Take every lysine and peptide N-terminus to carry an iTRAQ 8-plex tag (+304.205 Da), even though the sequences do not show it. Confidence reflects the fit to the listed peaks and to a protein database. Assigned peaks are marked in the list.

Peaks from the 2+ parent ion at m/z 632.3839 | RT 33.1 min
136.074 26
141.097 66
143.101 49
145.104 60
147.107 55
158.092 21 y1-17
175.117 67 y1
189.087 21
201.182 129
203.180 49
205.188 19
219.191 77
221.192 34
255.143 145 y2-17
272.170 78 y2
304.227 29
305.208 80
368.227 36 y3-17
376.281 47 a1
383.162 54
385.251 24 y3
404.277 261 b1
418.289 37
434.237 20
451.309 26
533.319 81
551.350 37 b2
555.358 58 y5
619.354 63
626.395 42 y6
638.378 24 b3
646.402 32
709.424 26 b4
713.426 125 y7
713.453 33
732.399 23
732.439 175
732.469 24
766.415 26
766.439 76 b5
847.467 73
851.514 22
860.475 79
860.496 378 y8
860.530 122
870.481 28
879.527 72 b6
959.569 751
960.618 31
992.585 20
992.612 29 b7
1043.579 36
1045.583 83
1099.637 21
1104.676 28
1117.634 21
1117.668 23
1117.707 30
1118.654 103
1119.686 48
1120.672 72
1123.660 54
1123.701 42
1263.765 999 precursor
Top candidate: VFSAGLLPR - 99%
PTMs: only the fixed ones | Molecular formula: C52[13C]7H98N15[15N]O14 | Calculated mass: 1262.7654 Da | Error: -9.6 ppm | Cleavages seen: 8 of 8 | Species: Thermococcus eurythermalis | Observed mass: 1262.753 Da | Residues whose order the peaks leave open: none

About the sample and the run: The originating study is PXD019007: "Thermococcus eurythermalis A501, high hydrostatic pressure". Organism of origin: Thermococcus eurythermalis. Sample details: strain: A501; material: cells; medium: Thermococcales rich medium; genome: CP008887-CP008888. The enzyme used for digestion was trypsin. What were the spectra measured on? TripleTOF 5600.